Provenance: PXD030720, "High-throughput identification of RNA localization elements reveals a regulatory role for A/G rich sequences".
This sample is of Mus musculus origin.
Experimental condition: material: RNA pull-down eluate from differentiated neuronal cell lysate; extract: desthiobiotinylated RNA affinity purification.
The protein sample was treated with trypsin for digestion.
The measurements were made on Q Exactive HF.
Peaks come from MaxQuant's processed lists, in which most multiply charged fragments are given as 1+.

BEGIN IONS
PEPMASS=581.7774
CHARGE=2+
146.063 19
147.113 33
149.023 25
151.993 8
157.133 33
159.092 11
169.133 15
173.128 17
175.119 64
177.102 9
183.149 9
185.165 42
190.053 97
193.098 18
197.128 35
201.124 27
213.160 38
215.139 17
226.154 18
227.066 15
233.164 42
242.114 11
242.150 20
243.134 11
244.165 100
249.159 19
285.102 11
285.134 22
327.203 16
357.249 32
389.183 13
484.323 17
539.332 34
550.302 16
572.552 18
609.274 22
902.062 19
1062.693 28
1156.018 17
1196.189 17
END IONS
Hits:
#1 (ac)-M(ox)EDIMQLPK: 70%
#2 (ac)-MEDIM(ox)QLPK: 30%
Positional isomers that this scan does not fully resolve.
Source protein: Replication protein A 14 kDa subunit (Rpa3, Q9CQ71)
Neutral mass: 1161.540 Da
Peak assignments, assuming the first: y1 (147.113); y2 (244.165); y3 (357.249); b1 (190.053); y2-H2O (226.154)